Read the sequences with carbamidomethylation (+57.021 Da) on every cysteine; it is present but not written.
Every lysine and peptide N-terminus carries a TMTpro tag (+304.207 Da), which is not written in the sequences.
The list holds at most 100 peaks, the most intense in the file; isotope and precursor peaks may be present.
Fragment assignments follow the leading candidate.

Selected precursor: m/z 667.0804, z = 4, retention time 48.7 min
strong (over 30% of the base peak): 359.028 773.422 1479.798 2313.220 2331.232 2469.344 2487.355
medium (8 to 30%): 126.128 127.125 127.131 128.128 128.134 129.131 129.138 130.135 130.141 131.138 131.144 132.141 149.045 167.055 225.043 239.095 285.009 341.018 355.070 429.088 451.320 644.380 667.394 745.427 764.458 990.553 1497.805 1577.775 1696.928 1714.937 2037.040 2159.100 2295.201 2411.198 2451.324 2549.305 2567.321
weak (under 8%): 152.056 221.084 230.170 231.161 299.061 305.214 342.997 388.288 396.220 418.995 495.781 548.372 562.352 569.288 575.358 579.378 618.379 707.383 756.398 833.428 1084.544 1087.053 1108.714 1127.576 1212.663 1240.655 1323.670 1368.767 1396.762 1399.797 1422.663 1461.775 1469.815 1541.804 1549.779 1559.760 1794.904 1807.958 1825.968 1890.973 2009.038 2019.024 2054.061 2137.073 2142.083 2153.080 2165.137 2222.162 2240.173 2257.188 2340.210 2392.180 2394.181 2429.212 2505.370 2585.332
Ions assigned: 451.320 [y1], 579.378 [y2], 764.458 [y4], 990.553 [y6], 495.781 [y6++], 1794.904 [y13], 231.161 [b1++], 575.358 [b2], 562.352 [y2-NH3], 1399.797 [y10-H3PO4], 1696.928 [y13-H3PO4], 1825.968 [y14-H3PO4], 644.380 [b3-H3PO4], 773.422 [b4-H3PO4], 1127.576 [b8-H3PO4], 1240.655 [b9-H3PO4], 1396.762 [b10-H3PO4], 1577.775 [b11-H3PO4], 305.214 [whole tag], 126.128 [reporter ion], 127.125 [reporter ion], 127.131 [reporter ion], 128.128 [reporter ion], 128.134 [reporter ion], 129.131 [reporter ion], 129.138 [reporter ion], 130.135 [reporter ion], 130.141 [reporter ion], 131.138 [reporter ion], 131.144 [reporter ion], 132.141 [reporter ion]
Ranked matches:
#1 RNS(+79.97)EPAEGLRT(+79.97)PEGQQK, 99%
PTMs: phosphorylation on S3 and phosphorylation on T11
Matched intensity: 36%
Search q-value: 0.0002
Species: Mus musculus
Order not shown by the fragments: S3-E4, P5-T11, P12-E13, G14-Q15

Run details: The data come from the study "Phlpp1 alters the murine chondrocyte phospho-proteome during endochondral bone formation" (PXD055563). The material is from Mus musculus. Enzyme used for proteolysis: trypsin. For these measurements the instrument was Orbitrap Fusion Lumos.